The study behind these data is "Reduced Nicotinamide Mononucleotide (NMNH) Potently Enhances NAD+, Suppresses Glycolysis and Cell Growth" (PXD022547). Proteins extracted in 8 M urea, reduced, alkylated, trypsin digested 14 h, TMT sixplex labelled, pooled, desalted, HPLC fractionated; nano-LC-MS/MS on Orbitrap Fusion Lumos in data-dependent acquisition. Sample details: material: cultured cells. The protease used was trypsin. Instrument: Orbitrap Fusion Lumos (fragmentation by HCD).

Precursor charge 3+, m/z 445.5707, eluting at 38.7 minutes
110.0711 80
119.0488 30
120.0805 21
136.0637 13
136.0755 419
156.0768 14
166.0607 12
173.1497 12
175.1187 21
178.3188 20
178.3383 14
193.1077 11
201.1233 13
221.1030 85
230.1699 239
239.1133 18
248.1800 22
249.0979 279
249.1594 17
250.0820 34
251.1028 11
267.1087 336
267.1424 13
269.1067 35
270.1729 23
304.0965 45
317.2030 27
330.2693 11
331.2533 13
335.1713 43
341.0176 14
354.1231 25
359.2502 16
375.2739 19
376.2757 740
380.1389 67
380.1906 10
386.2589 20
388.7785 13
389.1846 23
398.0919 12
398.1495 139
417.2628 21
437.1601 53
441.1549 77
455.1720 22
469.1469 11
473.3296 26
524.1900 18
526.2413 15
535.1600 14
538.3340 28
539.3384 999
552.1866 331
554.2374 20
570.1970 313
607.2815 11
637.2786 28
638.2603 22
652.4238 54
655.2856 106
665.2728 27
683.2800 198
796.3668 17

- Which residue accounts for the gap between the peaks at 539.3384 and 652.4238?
  Gap: 113.0854 | Match: leucine or isoleucine (L/I) | Residue mass: 113.0841

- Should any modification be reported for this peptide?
  Yes, the following: a TMT 6/10/11-plex tag on K9.

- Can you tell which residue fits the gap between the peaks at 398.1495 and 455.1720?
  The separation is 57.0225, consistent with glycine (G) at residue mass 57.0215.

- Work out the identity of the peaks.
  376.2757,y1 +K(+229.16)
539.3384,y2 +Y
270.1729,y2^2
652.4238,y3 +L
267.1087,b2 +EH
398.1495,b3 +M
455.1720,b4 +G
570.1970,b5 +D
683.2800,b6 +I
796.3668,b7 +L
359.2502,y1-17
249.0979,b2-18
380.1389,b3-18
437.1601,b4-18
552.1866,b5-18
665.2728,b6-18
239.1133,a2
655.2856,a6
269.1067,HM internal
304.0965,MGD internal
441.1549,HMGD internal
110.0711,immonium H
136.0755,immonium Y
230.1699,whole tag

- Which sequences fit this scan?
  EHMGDILYK(+229.16), 0.99

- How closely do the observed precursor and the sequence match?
  The calculated m/z equals 445.5707; accordingly, the error equals 0.0 ppm.

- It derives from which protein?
  V-type proton ATPase catalytic subunit A (ATP6V1A, P38606), residues 572 to 580.

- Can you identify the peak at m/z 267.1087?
  The peak at m/z 267.1087 comes from b2, that is, the first 2 residues (EH), charge 1+.